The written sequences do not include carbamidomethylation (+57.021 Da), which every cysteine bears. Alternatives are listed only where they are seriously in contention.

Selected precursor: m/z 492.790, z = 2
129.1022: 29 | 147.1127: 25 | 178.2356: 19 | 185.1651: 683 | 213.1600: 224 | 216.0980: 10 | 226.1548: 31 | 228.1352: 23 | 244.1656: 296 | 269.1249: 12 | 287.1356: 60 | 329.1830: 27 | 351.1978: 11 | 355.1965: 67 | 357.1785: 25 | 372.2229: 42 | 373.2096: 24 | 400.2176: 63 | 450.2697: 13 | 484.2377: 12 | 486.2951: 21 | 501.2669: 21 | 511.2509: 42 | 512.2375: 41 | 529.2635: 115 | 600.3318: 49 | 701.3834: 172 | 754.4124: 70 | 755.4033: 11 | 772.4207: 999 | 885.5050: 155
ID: VIATNLEPK
Certainty: high, 99%
Modified residues: none | Chemical formula: C44H77N11O14 | Calculated mass: 983.5651 Da | Explained intensity: 91% | Protein match: HBS1-like protein (LOC113492864, A0A7E5VDL7) | Species: Trichoplusia ni | Order taken from the database: none
Annotated peaks: y1-H2O (129.1022); y1 (147.1127); a2 (185.1651); b2 (213.1600); int TN (216.0980); y2-H2O (226.1548); int NL (228.1352); y2 (244.1656); int ATN-H2O (269.1249); int ATN (287.1356); int TNL (329.1830); y6++ (351.1978); y3-H2O (355.1965); int NLE (357.1785); y3 (373.2096); int IATN (400.2176); y4 (486.2951); y5 (600.3318); y6 (701.3834); y7-H2O (754.4124); y7 (772.4207); y8 (885.5050)

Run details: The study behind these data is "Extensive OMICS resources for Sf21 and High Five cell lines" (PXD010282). Organisms in this study: Spodoptera frugiperda and Trichoplusia ni. Sample details: strain: High Five; material: cells; extract: tryptic peptides, high pH reversed-phase prefractionated; method: MaxQuant Andromeda peak list, HCD FTMS. The digesting enzyme was trypsin. Where isotope peaks gave a fragment's charge, it was converted to its singly charged m/z.